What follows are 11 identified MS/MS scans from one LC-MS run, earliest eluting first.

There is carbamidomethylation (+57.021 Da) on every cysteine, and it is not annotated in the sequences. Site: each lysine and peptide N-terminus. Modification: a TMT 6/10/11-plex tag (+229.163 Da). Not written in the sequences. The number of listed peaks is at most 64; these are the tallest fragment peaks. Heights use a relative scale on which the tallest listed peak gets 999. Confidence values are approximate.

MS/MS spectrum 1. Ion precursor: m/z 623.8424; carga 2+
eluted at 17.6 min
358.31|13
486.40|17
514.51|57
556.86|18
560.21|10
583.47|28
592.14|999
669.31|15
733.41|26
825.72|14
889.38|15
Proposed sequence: QGVPM[Oxidation]NSLR [90%]
Fragment ions:
358.31|13 (n/a)
486.40|17 (a3)
514.51|57 (b3)
556.86|18 (n/a)
560.21|10 (n/a)
583.47|28 (a4)
592.14|999 (n/a)
669.31|15 (n/a)
733.41|26 (y6)
825.72|14 (n/a)
889.38|15 (n/a)

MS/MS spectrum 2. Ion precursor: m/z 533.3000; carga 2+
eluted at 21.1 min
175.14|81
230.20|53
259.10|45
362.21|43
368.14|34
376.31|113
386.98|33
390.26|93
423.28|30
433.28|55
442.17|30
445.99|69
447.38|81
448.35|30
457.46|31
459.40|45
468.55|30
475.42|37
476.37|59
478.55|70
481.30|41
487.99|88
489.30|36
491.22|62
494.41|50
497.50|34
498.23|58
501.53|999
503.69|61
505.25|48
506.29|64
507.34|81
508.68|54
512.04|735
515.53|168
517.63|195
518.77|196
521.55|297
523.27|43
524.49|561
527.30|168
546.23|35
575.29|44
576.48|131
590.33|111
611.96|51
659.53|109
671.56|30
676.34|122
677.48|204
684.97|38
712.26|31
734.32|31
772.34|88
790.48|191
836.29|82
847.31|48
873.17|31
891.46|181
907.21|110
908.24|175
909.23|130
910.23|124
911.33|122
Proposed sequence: CTVSLTR [99%]
Fragment ions:
175.14|81 (y1)
230.20|53 (n/a)
259.10|45 (y2-NH3)
362.21|43 (a1)
368.14|34 (n/a)
376.31|113 (n/a)
386.98|33 (n/a)
390.26|93 (b1)
423.28|30 (n/a)
433.28|55 (n/a)
442.17|30 (n/a)
445.99|69 (n/a)
447.38|81 (n/a)
448.35|30 (n/a)
457.46|31 (n/a)
459.40|45 (n/a)
468.55|30 (n/a)
475.42|37 (n/a)
476.37|59 (y4)
478.55|70 (n/a)
481.30|41 (n/a)
487.99|88 (n/a)
489.30|36 (n/a)
491.22|62 (b2)
494.41|50 (n/a)
497.50|34 (n/a)
498.23|58 (n/a)
501.53|999 (n/a)
503.69|61 (n/a)
505.25|48 (n/a)
506.29|64 (n/a)
507.34|81 (n/a)
508.68|54 (n/a)
512.04|735 (n/a)
515.53|168 (n/a)
517.63|195 (n/a)
518.77|196 (n/a)
521.55|297 (n/a)
523.27|43 (n/a)
524.49|561 (precursor-H2O^2)
527.30|168 (n/a)
546.23|35 (n/a)
575.29|44 (y5)
576.48|131 (n/a)
590.33|111 (b3)
611.96|51 (n/a)
659.53|109 (n/a)
671.56|30 (n/a)
676.34|122 (y6)
677.48|204 (b4)
684.97|38 (n/a)
712.26|31 (n/a)
734.32|31 (n/a)
772.34|88 (n/a)
790.48|191 (b5)
836.29|82 (n/a)
847.31|48 (n/a)
873.17|31 (n/a)
891.46|181 (b6)
907.21|110 (n/a)
908.24|175 (n/a)
909.23|130 (n/a)
910.23|124 (n/a)
911.33|122 (n/a)

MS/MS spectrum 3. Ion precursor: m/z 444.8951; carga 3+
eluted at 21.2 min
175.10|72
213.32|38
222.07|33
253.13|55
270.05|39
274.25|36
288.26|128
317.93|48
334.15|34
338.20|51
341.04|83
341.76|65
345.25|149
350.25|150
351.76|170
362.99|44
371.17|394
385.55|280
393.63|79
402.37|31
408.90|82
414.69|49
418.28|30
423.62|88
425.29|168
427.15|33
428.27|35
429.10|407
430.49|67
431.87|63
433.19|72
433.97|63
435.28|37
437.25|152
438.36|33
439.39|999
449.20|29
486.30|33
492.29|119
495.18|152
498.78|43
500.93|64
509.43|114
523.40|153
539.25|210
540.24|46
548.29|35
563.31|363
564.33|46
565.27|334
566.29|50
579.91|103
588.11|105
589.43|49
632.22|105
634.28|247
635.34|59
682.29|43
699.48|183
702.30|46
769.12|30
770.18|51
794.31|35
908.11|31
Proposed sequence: DFAACNHLR [99%]
Fragment ions:
175.10|72 (y1)
213.32|38 (n/a)
222.07|33 (n/a)
253.13|55 (n/a)
270.05|39 (n/a)
274.25|36 (n/a)
288.26|128 (y2)
317.93|48 (n/a)
334.15|34 (n/a)
338.20|51 (n/a)
341.04|83 (n/a)
341.76|65 (n/a)
345.25|149 (b1)
350.25|150 (y5^2)
351.76|170 (n/a)
362.99|44 (n/a)
371.17|394 (n/a)
385.55|280 (y6^2)
393.63|79 (n/a)
402.37|31 (n/a)
408.90|82 (n/a)
414.69|49 (n/a)
418.28|30 (n/a)
423.62|88 (n/a)
425.29|168 (y3)
427.15|33 (n/a)
428.27|35 (n/a)
429.10|407 (n/a)
430.49|67 (n/a)
431.87|63 (n/a)
433.19|72 (n/a)
433.97|63 (n/a)
435.28|37 (n/a)
437.25|152 (n/a)
438.36|33 (n/a)
439.39|999 (n/a)
449.20|29 (n/a)
486.30|33 (n/a)
492.29|119 (b2)
495.18|152 (y8^2)
498.78|43 (n/a)
500.93|64 (n/a)
509.43|114 (n/a)
523.40|153 (b7^2)
539.25|210 (y4)
540.24|46 (y4 13C)
548.29|35 (n/a)
563.31|363 (b3)
564.33|46 (b3 13C)
565.27|334 (n/a)
566.29|50 (n/a)
579.91|103 (b8^2)
588.11|105 (n/a)
589.43|49 (n/a)
632.22|105 (n/a)
634.28|247 (b4)
635.34|59 (b4 13C)
682.29|43 (n/a)
699.48|183 (y5)
702.30|46 (n/a)
769.12|30 (n/a)
770.18|51 (n/a)
794.31|35 (b5)
908.11|31 (n/a)

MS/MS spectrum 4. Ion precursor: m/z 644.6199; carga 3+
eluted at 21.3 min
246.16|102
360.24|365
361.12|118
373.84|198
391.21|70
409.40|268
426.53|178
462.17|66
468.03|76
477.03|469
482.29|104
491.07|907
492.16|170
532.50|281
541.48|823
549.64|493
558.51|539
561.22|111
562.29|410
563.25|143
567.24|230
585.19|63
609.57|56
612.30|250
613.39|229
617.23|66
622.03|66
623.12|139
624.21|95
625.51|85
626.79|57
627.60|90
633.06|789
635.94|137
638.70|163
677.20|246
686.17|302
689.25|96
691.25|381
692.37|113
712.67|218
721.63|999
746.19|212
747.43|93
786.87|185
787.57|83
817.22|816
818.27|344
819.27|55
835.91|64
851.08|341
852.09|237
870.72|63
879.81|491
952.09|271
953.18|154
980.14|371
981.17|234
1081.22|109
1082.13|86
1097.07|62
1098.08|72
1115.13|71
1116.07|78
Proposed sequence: ESDQGAYTCEAMNAR [99%]
Fragment ions:
246.16|102 (y2 or y4^2)
360.24|365 (y3)
361.12|118 (y3 13C)
373.84|198 (n/a)
391.21|70 (n/a)
409.40|268 (n/a)
426.53|178 (y7^2)
462.17|66 (n/a)
468.03|76 (n/a)
477.03|469 (y8^2)
482.29|104 (n/a)
491.07|907 (y4)
492.16|170 (y4 13C)
532.50|281 (n/a)
541.48|823 (b8^2)
549.64|493 (n/a)
558.51|539 (y9^2)
561.22|111 (b3)
562.29|410 (y5)
563.25|143 (y5 13C)
567.24|230 (n/a)
585.19|63 (n/a)
609.57|56 (n/a)
612.30|250 (b9-H2O^2)
613.39|229 (n/a)
617.23|66 (n/a)
622.03|66 (y11^2)
623.12|139 (n/a)
624.21|95 (n/a)
625.51|85 (n/a)
626.79|57 (n/a)
627.60|90 (n/a)
633.06|789 (n/a)
635.94|137 (n/a)
638.70|163 (precursor-H2O^3)
677.20|246 (n/a)
686.17|302 (y12^2 or b10^2)
689.25|96 (b4)
691.25|381 (y6)
692.37|113 (y6 13C)
712.67|218 (n/a)
721.63|999 (b11^2)
746.19|212 (b5)
747.43|93 (n/a)
786.87|185 (b12^2)
787.57|83 (y14^2)
817.22|816 (b6)
818.27|344 (b6 13C)
819.27|55 (n/a)
835.91|64 (n/a)
851.08|341 (y7)
852.09|237 (y7 13C)
870.72|63 (n/a)
879.81|491 (b14^2)
952.09|271 (y8)
953.18|154 (y8 13C)
980.14|371 (b7)
981.17|234 (b7 13C)
1081.22|109 (b8)
1082.13|86 (b8 13C)
1097.07|62 (n/a)
1098.08|72 (n/a)
1115.13|71 (y9)
1116.07|78 (n/a)

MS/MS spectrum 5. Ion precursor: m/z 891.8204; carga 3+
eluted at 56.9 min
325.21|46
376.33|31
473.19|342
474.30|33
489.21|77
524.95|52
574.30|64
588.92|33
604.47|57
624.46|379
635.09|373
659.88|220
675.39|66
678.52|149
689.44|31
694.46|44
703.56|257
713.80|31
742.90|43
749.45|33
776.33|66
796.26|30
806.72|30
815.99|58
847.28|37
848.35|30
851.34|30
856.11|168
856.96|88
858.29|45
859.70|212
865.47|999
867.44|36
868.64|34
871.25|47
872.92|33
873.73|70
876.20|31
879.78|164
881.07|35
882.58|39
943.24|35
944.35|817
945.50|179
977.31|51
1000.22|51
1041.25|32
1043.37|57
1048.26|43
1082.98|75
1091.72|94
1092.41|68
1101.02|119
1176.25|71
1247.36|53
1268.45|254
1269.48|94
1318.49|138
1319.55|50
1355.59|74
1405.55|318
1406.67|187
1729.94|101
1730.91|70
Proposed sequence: STSVSSQAAQAASPQVPATTTPK [99%]
Fragment ions:
325.21|46 (n/a)
376.33|31 (n/a)
473.19|342 (y2)
474.30|33 (y2 13C)
489.21|77 (n/a)
524.95|52 (n/a)
574.30|64 (y3)
588.92|33 (n/a)
604.47|57 (n/a)
624.46|379 (b11^2)
635.09|373 (y10^2)
659.88|220 (b12^2)
675.39|66 (y4)
678.52|149 (y11^2)
689.44|31 (n/a)
694.46|44 (n/a)
703.56|257 (b13^2)
713.80|31 (y12^2)
742.90|43 (b14-H2O^2)
749.45|33 (y13^2)
776.33|66 (y5)
796.26|30 (n/a)
806.72|30 (b15-H2O^2)
815.99|58 (b15^2)
847.28|37 (y6)
848.35|30 (n/a)
851.34|30 (n/a)
856.11|168 (n/a)
856.96|88 (n/a)
858.29|45 (n/a)
859.70|212 (n/a)
865.47|999 (b16^2)
867.44|36 (n/a)
868.64|34 (n/a)
871.25|47 (n/a)
872.92|33 (n/a)
873.73|70 (n/a)
876.20|31 (n/a)
879.78|164 (n/a)
881.07|35 (n/a)
882.58|39 (n/a)
943.24|35 (n/a)
944.35|817 (y7)
945.50|179 (y7 13C)
977.31|51 (b8)
1000.22|51 (n/a)
1041.25|32 (n/a)
1043.37|57 (y8)
1048.26|43 (b9)
1082.98|75 (n/a)
1091.72|94 (n/a)
1092.41|68 (n/a)
1101.02|119 (b21^2)
1176.25|71 (n/a)
1247.36|53 (b11)
1268.45|254 (y10)
1269.48|94 (y10 13C)
1318.49|138 (b12)
1319.55|50 (b12 13C)
1355.59|74 (y11)
1405.55|318 (b13)
1406.67|187 (b13 13C)
1729.94|101 (n/a)
1730.91|70 (n/a)

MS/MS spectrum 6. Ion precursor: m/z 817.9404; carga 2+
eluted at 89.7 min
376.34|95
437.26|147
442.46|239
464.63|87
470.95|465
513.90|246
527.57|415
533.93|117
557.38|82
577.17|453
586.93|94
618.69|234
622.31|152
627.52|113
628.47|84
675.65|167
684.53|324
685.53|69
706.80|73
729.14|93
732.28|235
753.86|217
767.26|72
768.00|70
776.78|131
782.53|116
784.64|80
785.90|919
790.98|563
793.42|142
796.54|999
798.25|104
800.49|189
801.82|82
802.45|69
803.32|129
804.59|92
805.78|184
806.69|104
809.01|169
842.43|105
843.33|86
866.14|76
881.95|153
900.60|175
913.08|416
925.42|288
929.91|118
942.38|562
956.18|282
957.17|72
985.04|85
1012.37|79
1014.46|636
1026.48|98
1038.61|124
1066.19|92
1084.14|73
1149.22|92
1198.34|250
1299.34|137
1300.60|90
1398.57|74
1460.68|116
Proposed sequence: AGQAATLALGDFDR [90%]
Fragment ions:
376.34|95 (n/a)
437.26|147 (y3)
442.46|239 (n/a)
464.63|87 (n/a)
470.95|465 (n/a)
513.90|246 (n/a)
527.57|415 (n/a)
533.93|117 (n/a)
557.38|82 (b4)
577.17|453 (n/a)
586.93|94 (n/a)
618.69|234 (n/a)
622.31|152 (n/a)
627.52|113 (n/a)
628.47|84 (n/a)
675.65|167 (n/a)
684.53|324 (n/a)
685.53|69 (n/a)
706.80|73 (n/a)
729.14|93 (n/a)
732.28|235 (n/a)
753.86|217 (n/a)
767.26|72 (n/a)
768.00|70 (n/a)
776.78|131 (n/a)
782.53|116 (n/a)
784.64|80 (n/a)
785.90|919 (n/a)
790.98|563 (n/a)
793.42|142 (y7)
796.54|999 (n/a)
798.25|104 (n/a)
800.49|189 (n/a)
801.82|82 (n/a)
802.45|69 (n/a)
803.32|129 (n/a)
804.59|92 (n/a)
805.78|184 (n/a)
806.69|104 (n/a)
809.01|169 (precursor-H2O^2)
842.43|105 (b7)
843.33|86 (n/a)
866.14|76 (n/a)
881.95|153 (n/a)
900.60|175 (n/a)
913.08|416 (n/a)
925.42|288 (n/a)
929.91|118 (n/a)
942.38|562 (n/a)
956.18|282 (n/a)
957.17|72 (n/a)
985.04|85 (n/a)
1012.37|79 (n/a)
1014.46|636 (n/a)
1026.48|98 (b9)
1038.61|124 (n/a)
1066.19|92 (n/a)
1084.14|73 (n/a)
1149.22|92 (n/a)
1198.34|250 (n/a)
1299.34|137 (n/a)
1300.60|90 (n/a)
1398.57|74 (n/a)
1460.68|116 (b13)

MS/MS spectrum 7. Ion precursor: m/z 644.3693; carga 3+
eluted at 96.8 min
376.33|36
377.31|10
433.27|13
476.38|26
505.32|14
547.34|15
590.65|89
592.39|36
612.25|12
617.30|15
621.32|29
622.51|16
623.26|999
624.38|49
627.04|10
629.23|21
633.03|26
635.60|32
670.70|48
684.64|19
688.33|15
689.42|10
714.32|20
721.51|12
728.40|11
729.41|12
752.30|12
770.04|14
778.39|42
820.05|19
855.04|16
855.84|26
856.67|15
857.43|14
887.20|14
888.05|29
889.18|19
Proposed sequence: M[Oxidation]IFDVESMKK [85%]
Fragment ions:
376.33|36 (y1)
377.31|10 (n/a)
433.27|13 (n/a)
476.38|26 (y4^2)
505.32|14 (n/a)
547.34|15 (n/a)
590.65|89 (y6^2)
592.39|36 (n/a)
612.25|12 (n/a)
617.30|15 (n/a)
621.32|29 (n/a)
622.51|16 (n/a)
623.26|999 (n/a)
624.38|49 (n/a)
627.04|10 (n/a)
629.23|21 (n/a)
633.03|26 (n/a)
635.60|32 (n/a)
670.70|48 (n/a)
684.64|19 (n/a)
688.33|15 (n/a)
689.42|10 (n/a)
714.32|20 (n/a)
721.51|12 (n/a)
728.40|11 (n/a)
729.41|12 (n/a)
752.30|12 (n/a)
770.04|14 (n/a)
778.39|42 (n/a)
820.05|19 (n/a)
855.04|16 (n/a)
855.84|26 (n/a)
856.67|15 (n/a)
857.43|14 (n/a)
887.20|14 (n/a)
888.05|29 (n/a)
889.18|19 (n/a)

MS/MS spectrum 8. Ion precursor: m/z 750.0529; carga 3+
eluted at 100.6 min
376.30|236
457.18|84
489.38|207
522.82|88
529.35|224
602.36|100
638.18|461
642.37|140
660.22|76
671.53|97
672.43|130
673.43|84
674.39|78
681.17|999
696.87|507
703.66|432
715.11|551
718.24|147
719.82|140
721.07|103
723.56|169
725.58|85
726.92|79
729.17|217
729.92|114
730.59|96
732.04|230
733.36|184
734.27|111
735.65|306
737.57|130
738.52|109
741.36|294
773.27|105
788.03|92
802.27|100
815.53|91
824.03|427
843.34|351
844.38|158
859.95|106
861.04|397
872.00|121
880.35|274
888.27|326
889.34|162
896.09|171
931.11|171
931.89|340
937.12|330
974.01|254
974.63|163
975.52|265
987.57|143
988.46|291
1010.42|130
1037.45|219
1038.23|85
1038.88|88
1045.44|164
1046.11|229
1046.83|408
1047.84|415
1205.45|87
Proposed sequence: AVELMDRTEMPCQALVR [99%]
Fragment ions:
376.30|236 (n/a)
457.18|84 (n/a)
489.38|207 (n/a)
522.82|88 (b7^2)
529.35|224 (b3)
602.36|100 (n/a)
638.18|461 (b9^2)
642.37|140 (b4)
660.22|76 (n/a)
671.53|97 (n/a)
672.43|130 (n/a)
673.43|84 (n/a)
674.39|78 (n/a)
681.17|999 (y11^2)
696.87|507 (n/a)
703.66|432 (b10^2)
715.11|551 (n/a)
718.24|147 (n/a)
719.82|140 (n/a)
721.07|103 (n/a)
723.56|169 (n/a)
725.58|85 (n/a)
726.92|79 (n/a)
729.17|217 (n/a)
729.92|114 (n/a)
730.59|96 (n/a)
732.04|230 (n/a)
733.36|184 (n/a)
734.27|111 (n/a)
735.65|306 (n/a)
737.57|130 (n/a)
738.52|109 (n/a)
741.36|294 (n/a)
773.27|105 (b5)
788.03|92 (n/a)
802.27|100 (n/a)
815.53|91 (n/a)
824.03|427 (n/a)
843.34|351 (y7)
844.38|158 (y7 13C)
859.95|106 (n/a)
861.04|397 (n/a)
872.00|121 (n/a)
880.35|274 (n/a)
888.27|326 (b6)
889.34|162 (b6 13C)
896.09|171 (b13^2)
931.11|171 (n/a)
931.89|340 (b14^2)
937.12|330 (n/a)
974.01|254 (n/a)
974.63|163 (y16^2)
975.52|265 (n/a)
987.57|143 (n/a)
988.46|291 (n/a)
1010.42|130 (n/a)
1037.45|219 (b16^2)
1038.23|85 (n/a)
1038.88|88 (n/a)
1045.44|164 (n/a)
1046.11|229 (n/a)
1046.83|408 (n/a)
1047.84|415 (n/a)
1205.45|87 (n/a)

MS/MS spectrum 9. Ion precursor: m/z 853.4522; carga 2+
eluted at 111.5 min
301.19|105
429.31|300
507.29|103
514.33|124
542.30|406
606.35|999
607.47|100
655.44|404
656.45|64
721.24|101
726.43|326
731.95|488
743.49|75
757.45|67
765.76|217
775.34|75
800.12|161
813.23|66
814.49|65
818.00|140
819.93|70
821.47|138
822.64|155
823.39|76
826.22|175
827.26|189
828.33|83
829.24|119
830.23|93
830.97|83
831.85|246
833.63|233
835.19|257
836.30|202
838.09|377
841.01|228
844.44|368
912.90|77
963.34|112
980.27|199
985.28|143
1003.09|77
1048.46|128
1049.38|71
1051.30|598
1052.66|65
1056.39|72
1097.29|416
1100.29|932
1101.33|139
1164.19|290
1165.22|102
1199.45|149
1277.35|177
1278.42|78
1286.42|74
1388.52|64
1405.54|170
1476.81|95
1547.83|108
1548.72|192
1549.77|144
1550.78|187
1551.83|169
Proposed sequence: AQLLAQMDVSMGGR [99%]
Fragment ions:
301.19|105 (b1)
429.31|300 (b2)
507.29|103 (y5)
514.33|124 (a3)
542.30|406 (b3)
606.35|999 (y6)
607.47|100 (y6 13C)
655.44|404 (b4)
656.45|64 (b4 13C)
721.24|101 (y7)
726.43|326 (b5)
731.95|488 (n/a)
743.49|75 (n/a)
757.45|67 (n/a)
765.76|217 (n/a)
775.34|75 (n/a)
800.12|161 (n/a)
813.23|66 (n/a)
814.49|65 (n/a)
818.00|140 (n/a)
819.93|70 (n/a)
821.47|138 (n/a)
822.64|155 (n/a)
823.39|76 (n/a)
826.22|175 (n/a)
827.26|189 (n/a)
828.33|83 (n/a)
829.24|119 (n/a)
830.23|93 (n/a)
830.97|83 (n/a)
831.85|246 (n/a)
833.63|233 (n/a)
835.19|257 (y8-NH3)
836.30|202 (n/a)
838.09|377 (n/a)
841.01|228 (n/a)
844.44|368 (precursor-H2O^2)
912.90|77 (n/a)
963.34|112 (y9-NH3)
980.27|199 (y9)
985.28|143 (b7)
1003.09|77 (n/a)
1048.46|128 (n/a)
1049.38|71 (n/a)
1051.30|598 (y10)
1052.66|65 (n/a)
1056.39|72 (n/a)
1097.29|416 (n/a)
1100.29|932 (b8)
1101.33|139 (b8 13C)
1164.19|290 (y11)
1165.22|102 (y11 13C)
1199.45|149 (b9)
1277.35|177 (y12)
1278.42|78 (y12 13C)
1286.42|74 (b10)
1388.52|64 (y13-NH3)
1405.54|170 (y13)
1476.81|95 (n/a)
1547.83|108 (n/a)
1548.72|192 (n/a)
1549.77|144 (n/a)
1550.78|187 (n/a)
1551.83|169 (n/a)

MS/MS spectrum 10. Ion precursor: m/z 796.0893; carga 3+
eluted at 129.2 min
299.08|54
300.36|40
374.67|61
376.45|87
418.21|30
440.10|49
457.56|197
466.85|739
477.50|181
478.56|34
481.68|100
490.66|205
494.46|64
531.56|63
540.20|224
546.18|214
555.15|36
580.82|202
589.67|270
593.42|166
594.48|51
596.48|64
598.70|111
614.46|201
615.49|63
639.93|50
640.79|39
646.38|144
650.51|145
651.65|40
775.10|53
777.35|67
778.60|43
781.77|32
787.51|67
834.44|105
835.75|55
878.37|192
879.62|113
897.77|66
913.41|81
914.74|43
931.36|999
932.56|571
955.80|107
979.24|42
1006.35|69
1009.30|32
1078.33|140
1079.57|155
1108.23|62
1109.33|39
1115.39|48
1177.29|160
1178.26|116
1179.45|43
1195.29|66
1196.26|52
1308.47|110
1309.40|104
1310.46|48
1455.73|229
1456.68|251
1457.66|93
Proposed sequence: TYVGPMTESLFPGYHTK [99%]
Fragment ions:
299.08|54 (n/a)
300.36|40 (n/a)
374.67|61 (n/a)
376.45|87 (y1)
418.21|30 (n/a)
440.10|49 (n/a)
457.56|197 (n/a)
466.85|739 (n/a)
477.50|181 (y2)
478.56|34 (y2 13C)
481.68|100 (n/a)
490.66|205 (n/a)
494.46|64 (b2)
531.56|63 (n/a)
540.20|224 (n/a)
546.18|214 (n/a)
555.15|36 (n/a)
580.82|202 (n/a)
589.67|270 (n/a)
593.42|166 (b3)
594.48|51 (b3 13C)
596.48|64 (n/a)
598.70|111 (b9^2 or y14^3)
614.46|201 (y3)
615.49|63 (y3 13C)
639.93|50 (y9^2)
640.79|39 (n/a)
646.38|144 (n/a)
650.51|145 (b4)
651.65|40 (b4 13C)
775.10|53 (n/a)
777.35|67 (y4)
778.60|43 (n/a)
781.77|32 (n/a)
787.51|67 (n/a)
834.44|105 (y5)
835.75|55 (n/a)
878.37|192 (b6)
879.62|113 (n/a)
897.77|66 (y14^2)
913.41|81 (y6-H2O)
914.74|43 (n/a)
931.36|999 (y6)
932.56|571 (y6 13C)
955.80|107 (b15^2)
979.24|42 (n/a)
1006.35|69 (n/a)
1009.30|32 (n/a)
1078.33|140 (n/a)
1079.57|155 (n/a)
1108.23|62 (n/a)
1109.33|39 (n/a)
1115.39|48 (n/a)
1177.29|160 (n/a)
1178.26|116 (n/a)
1179.45|43 (n/a)
1195.29|66 (n/a)
1196.26|52 (n/a)
1308.47|110 (b10)
1309.40|104 (b10 13C)
1310.46|48 (n/a)
1455.73|229 (b11)
1456.68|251 (b11 13C)
1457.66|93 (n/a)

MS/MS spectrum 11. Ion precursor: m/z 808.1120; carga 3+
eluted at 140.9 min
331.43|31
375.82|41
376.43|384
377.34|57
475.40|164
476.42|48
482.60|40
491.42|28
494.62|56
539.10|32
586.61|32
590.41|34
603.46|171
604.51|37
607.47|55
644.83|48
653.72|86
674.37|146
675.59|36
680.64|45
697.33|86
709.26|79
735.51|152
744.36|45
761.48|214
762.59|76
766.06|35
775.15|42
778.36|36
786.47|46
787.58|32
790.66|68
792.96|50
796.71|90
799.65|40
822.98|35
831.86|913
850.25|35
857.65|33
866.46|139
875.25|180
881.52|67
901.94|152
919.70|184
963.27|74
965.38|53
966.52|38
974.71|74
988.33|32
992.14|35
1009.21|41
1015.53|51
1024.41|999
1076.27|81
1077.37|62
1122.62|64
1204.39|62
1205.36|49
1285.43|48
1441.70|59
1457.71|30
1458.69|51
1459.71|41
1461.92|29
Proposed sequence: EAYEQLLQTENLSAQVK [99%]
Fragment ions:
331.43|31 (n/a)
375.82|41 (n/a)
376.43|384 (y1)
377.34|57 (y1 13C)
475.40|164 (y2)
476.42|48 (y2 13C)
482.60|40 (n/a)
491.42|28 (n/a)
494.62|56 (n/a)
539.10|32 (n/a)
586.61|32 (n/a)
590.41|34 (n/a)
603.46|171 (y3)
604.51|37 (y3 13C)
607.47|55 (n/a)
644.83|48 (n/a)
653.72|86 (b9^2)
674.37|146 (y4)
675.59|36 (n/a)
680.64|45 (n/a)
697.33|86 (n/a)
709.26|79 (n/a)
735.51|152 (n/a)
744.36|45 (n/a)
761.48|214 (y5)
762.59|76 (y5 13C)
766.06|35 (n/a)
775.15|42 (n/a)
778.36|36 (n/a)
786.47|46 (n/a)
787.58|32 (n/a)
790.66|68 (n/a)
792.96|50 (n/a)
796.71|90 (n/a)
799.65|40 (n/a)
822.98|35 (n/a)
831.86|913 (b12^2)
850.25|35 (b5)
857.65|33 (n/a)
866.46|139 (n/a)
875.25|180 (b13^2)
881.52|67 (n/a)
901.94|152 (b14-H2O^2 or b14-NH3^2)
919.70|184 (n/a)
963.27|74 (n/a)
965.38|53 (n/a)
966.52|38 (n/a)
974.71|74 (b15^2)
988.33|32 (n/a)
992.14|35 (n/a)
1009.21|41 (n/a)
1015.53|51 (n/a)
1024.41|999 (b16^2)
1076.27|81 (b7)
1077.37|62 (b7 13C)
1122.62|64 (n/a)
1204.39|62 (n/a)
1205.36|49 (n/a)
1285.43|48 (n/a)
1441.70|59 (n/a)
1457.71|30 (n/a)
1458.69|51 (n/a)
1459.71|41 (n/a)
1461.92|29 (n/a)

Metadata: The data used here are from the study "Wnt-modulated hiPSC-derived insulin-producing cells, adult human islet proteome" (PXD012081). The sample was sourced from Homo sapiens. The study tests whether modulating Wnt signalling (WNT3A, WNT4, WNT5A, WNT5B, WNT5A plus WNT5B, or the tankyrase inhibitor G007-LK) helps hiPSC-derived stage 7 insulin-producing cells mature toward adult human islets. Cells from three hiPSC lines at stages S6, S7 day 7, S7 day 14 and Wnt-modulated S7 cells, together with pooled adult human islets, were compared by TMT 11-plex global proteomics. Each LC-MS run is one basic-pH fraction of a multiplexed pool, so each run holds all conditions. Proteolysis was carried out with trypsin. How were the spectra acquired? On Orbitrap Fusion, using CID. Expect fragment mass errors of up to 0.5 m/z.